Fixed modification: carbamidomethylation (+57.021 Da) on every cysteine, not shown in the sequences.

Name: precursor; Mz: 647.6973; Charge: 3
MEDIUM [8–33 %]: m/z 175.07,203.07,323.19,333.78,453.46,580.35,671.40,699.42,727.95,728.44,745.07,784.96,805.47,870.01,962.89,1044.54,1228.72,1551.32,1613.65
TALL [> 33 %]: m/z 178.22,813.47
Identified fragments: y10 (1228.72); y11^2 (671.40); y12^2 (727.95); y13^2 (784.96); y14^2 (813.47); y15^2 (870.01); y15^3 (580.35); b2 (203.07); a2 (175.07)
Possible peptides:
1) SDLGNLLKALGRLEEAK[+114.0429] | 0.45
2) SDLGNLLK[+114.0429]ALGRLEEAK | 0.45
The site of the modification is ambiguous.
Taxon: Homo sapiens

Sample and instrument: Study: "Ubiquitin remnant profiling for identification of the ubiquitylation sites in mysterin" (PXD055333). Derived from Homo sapiens. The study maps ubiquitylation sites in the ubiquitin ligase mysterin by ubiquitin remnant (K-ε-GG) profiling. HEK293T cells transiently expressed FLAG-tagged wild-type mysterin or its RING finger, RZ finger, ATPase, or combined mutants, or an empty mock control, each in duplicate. Experimental condition: strain: HEK293T; material: cells; genotype: mysterin wild type overexpression; extract: K-ε-GG ubiquitin remnant peptide enrichment. Peptides were generated by digestion with trypsin. Instrument: Orbitrap Fusion Lumos (fragmentation by HCD).